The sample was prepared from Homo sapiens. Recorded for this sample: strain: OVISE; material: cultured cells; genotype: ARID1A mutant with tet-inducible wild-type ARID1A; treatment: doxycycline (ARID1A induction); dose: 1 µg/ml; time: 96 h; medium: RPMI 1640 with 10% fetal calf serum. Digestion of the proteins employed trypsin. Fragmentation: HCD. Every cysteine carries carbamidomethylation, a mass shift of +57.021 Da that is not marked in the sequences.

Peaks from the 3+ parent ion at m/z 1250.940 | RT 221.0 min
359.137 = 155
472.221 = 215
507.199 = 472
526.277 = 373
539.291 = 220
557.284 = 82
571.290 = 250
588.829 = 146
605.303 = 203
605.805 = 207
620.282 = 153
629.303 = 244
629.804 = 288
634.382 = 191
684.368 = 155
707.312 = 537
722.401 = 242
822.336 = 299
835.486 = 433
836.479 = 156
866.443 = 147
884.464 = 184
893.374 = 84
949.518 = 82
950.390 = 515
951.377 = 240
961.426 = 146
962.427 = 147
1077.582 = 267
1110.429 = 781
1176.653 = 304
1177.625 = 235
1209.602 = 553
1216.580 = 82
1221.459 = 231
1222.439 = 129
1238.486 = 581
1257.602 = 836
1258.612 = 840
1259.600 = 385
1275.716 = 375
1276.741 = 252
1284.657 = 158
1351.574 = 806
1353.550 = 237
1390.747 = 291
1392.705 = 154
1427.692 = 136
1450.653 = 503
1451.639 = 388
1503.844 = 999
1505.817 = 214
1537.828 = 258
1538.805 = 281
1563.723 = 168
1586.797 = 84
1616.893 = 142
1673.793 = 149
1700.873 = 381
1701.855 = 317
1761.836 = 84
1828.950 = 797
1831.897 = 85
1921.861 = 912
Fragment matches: internal PTC at 359.137 | internal PTCI at 472.221 | y4 at 507.199 | b4 at 526.277 | b9(2+) at 539.291 | internal PTCIV at 571.290 | b10(2+) at 588.829 | y5 at 620.282 | y6 at 707.312 | b6 at 722.401 | y7 at 822.336 | b7 at 835.486 | y8 at 893.374 | b8 at 949.518 | y9 at 950.390 | y17(2+) at 961.426 | b9 at 1077.582 | y10 at 1110.429 | b10 at 1176.653 | y11-17 at 1221.459 | y11 at 1238.486 | b11 at 1275.716 | y12 at 1351.574 | b12 at 1390.747 | y13 at 1450.653 | b13 at 1537.828 | y14 at 1563.723 | b14 at 1700.873 | b15 at 1828.950 | y17 at 1921.861
Ranked matches:
1) HLFQPVINQVVDFYQPTCIVLQCGADSLGCDR selected as M+1 0.90
Share of listed intensity explained: 55%
Species: Homo sapiens